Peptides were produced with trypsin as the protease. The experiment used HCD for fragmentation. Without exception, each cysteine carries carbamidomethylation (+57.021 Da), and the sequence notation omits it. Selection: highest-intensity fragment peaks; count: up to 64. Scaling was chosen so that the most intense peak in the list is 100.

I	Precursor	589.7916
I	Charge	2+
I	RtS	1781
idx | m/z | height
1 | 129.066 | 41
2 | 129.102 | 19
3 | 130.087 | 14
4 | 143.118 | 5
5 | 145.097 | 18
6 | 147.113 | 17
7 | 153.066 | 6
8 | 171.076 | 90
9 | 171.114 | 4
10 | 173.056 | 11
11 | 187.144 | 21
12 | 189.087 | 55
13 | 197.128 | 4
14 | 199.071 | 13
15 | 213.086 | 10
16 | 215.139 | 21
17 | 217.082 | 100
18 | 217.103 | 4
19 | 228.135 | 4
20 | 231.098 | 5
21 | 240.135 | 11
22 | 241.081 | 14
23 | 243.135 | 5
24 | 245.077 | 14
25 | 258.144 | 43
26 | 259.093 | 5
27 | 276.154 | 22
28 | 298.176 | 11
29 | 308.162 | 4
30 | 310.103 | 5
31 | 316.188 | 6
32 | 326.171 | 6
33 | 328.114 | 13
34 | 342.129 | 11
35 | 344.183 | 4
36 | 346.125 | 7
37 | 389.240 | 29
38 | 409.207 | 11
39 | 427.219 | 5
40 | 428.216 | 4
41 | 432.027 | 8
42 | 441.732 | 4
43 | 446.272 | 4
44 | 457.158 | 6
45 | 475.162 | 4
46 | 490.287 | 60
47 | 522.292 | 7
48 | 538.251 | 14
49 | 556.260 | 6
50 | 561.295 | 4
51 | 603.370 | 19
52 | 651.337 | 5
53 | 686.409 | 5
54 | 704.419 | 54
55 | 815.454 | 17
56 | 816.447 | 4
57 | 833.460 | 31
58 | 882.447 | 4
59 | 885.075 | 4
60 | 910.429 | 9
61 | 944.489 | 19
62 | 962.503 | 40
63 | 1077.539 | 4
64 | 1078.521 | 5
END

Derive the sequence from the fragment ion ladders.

The precursor is at m/z 589.7916, its charge is 2+, and its neutral mass is 1177.569 Da.

y series | from C-terminus | start H2O + H+ (19.018):
y1 147.113: +128.095 = K
y2 276.154: +129.041 = a gap consistent with E
y3 389.240: +113.086 = L/I
y4 490.287: +101.047 = T
y5 603.370: +113.083 = L/I
y6 704.419: +101.049 = T
y7 833.460: +129.041 = E
y8 962.503: +129.043 = E
y9 1077.539: +115.036 = D
Remaining mass between the last y ion and MH+: 101.04 = T

b ions read from the N-terminal end; the starting point is a proton (1.007):
b2 217.082: +216.075 = tentatively D + T, or E + S, order unknown
b3 346.125: +129.043 = E
b4 475.162: +129.037 = E

Combined: TDEETLTL[129.041]K. These steps give only the mass of each gap. Mass does not tell L from I, so L stands for either.

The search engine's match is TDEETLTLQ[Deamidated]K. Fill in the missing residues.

129.041: Q[Deamidated], 129.043 by calculation
Peptide mass: 1177.571 Da (calculated).

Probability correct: 0.99
Peak annotations: 129.102 [y_1-H2O], 130.087 [y_1-NH3], 147.113 [y_1], 187.144 [int(TL-CO)], 189.087 [a_2], 197.128 [int(TL-H2O)], 199.071 [b_2-H2O], 213.086 [int(ET-H2O)], 215.139 [int(TL)], 217.082 [b_2], 231.098 [int(ET)], 241.081 [int(EE-H2O)], 243.135 [int(LQ[Deamidated])], 245.077 [int(DE)], 258.144 [y_2-H2O], 259.093 [int(EE)], 276.154 [y_2], 298.176 [int(TLT-H2O)], 316.188 [int(TLT)], 326.171 [int(ETL-H2O)], 328.114 [b_3-H2O], 344.183 [int(ETL)], 346.125 [b_3], 389.240 [y_3], 457.158 [b_4-H2O], 475.162 [b_4], 490.287 [y_4], 603.370 [y_5], 686.409 [y_6-H2O], 704.419 [y_6], 815.454 [y_7-H2O], 833.460 [y_7], 944.489 [y_8-H2O], 962.503 [y_8], 1077.539 [y_9]